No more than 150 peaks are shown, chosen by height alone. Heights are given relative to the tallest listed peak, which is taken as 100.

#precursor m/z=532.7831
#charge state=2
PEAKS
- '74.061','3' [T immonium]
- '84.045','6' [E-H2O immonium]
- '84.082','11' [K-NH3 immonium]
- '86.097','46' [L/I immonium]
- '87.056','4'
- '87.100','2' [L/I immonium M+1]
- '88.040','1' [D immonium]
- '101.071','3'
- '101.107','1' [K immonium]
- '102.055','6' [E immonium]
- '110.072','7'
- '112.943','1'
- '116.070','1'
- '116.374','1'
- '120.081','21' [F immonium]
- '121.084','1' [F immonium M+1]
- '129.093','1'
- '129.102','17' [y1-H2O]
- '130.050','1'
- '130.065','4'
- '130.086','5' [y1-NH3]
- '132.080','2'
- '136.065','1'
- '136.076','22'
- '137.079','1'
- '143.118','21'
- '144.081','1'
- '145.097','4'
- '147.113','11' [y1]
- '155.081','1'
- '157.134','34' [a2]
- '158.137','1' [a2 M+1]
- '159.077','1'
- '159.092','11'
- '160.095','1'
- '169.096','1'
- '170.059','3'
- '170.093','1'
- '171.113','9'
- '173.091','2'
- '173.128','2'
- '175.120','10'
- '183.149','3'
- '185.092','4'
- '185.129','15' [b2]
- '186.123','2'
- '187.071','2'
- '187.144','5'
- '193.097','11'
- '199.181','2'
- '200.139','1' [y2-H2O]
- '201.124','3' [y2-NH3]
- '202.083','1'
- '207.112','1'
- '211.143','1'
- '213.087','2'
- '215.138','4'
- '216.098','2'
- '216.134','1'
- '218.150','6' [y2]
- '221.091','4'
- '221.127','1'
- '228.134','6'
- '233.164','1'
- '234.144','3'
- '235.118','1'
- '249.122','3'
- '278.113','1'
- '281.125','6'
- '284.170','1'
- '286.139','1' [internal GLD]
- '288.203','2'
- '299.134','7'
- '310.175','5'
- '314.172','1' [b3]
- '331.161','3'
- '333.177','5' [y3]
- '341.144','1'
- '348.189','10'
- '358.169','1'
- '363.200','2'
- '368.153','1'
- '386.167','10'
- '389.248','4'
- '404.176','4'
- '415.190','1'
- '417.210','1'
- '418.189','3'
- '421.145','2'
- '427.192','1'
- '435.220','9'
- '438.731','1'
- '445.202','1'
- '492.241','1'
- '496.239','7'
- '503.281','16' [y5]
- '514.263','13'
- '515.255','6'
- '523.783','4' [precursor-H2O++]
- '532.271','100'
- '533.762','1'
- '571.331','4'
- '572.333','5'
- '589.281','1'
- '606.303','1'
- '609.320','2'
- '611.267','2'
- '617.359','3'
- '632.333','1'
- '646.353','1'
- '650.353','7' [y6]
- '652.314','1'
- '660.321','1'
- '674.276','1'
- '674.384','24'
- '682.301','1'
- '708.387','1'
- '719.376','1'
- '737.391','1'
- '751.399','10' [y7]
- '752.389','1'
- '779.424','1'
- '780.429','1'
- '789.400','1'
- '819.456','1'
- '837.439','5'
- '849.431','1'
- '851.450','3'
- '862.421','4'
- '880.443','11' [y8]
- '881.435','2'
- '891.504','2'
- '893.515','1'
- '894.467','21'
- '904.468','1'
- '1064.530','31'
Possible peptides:
  ALETFGLDAK 99%
Modifications: none | Formula: C48H77N11O16 | Theoretical neutral mass: 1063.5550 Da | Mass error: -3.1 ppm | Explained intensity: 32% | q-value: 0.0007 | From protein: Serine hydroxymethyltransferase (SMACR_07643, A0A8S8ZYD5) | Position in protein: 152-161 | Order taken from the database: A1-L2, G6-L7

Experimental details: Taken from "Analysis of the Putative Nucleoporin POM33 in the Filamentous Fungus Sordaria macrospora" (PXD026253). Sample from Sordaria macrospora. Sample conditions: material: mycelium; medium: biomalt maize medium (BMM), liquid; time: 3 days growth; extract: anti-TagRFP-T pulldown, in-gel tryptic digest. The proteins had been digested by trypsin. Recorded on Q Exactive HF. Where isotope peaks gave a fragment's charge, it was converted to its singly charged m/z.